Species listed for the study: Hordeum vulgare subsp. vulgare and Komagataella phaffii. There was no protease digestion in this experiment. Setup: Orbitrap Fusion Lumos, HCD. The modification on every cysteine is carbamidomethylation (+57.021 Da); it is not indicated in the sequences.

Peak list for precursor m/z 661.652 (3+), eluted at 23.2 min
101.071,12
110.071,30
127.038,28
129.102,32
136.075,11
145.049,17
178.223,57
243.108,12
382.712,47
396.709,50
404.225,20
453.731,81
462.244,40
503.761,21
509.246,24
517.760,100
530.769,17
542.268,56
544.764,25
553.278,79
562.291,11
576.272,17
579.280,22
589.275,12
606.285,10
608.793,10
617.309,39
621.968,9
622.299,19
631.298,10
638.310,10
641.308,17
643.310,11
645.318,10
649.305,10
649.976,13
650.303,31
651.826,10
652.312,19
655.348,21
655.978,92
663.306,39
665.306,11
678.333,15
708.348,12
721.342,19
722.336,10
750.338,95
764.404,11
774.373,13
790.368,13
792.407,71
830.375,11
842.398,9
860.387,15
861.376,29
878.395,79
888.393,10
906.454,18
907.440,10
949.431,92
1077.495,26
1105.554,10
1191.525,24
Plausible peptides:
#1 NGVRDLHNQAQSSGDRQT | secure, 99%
Formula: C77H127N31O31 | Share of listed intensity explained: 67% | Bond coverage: 10 of 17 | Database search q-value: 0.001 | Residues the ladder does not order: N1-D5, G14-D15, R16-T18
Explained peaks: 404.225 (y3); 576.272 (y5); 663.306 (y6); 750.338 (y7); 878.395 (y8); 949.431 (y9); 1077.495 (y10); 1191.525 (y11); 721.342 (y13^2+); 542.268 (b5); 655.348 (b6); 792.407 (b7); 396.709 (b7^2+); 906.454 (b8); 453.731 (b8^2+); 517.760 (b9^2+); 1105.554 (b10); 553.278 (b10^2+); 617.309 (b11^2+); 790.368 (b15^2+); 860.387 (y8-18); 861.376 (y8-17); 509.246 (b9-17^2+); 544.764 (b10-17^2+); 608.793 (b11-17^2+); 652.312 (b12-17^2+); 655.978 (precursor-17^3+); 243.108 (internal-NQ); 101.071 (immonium Q); 110.071 (immonium H)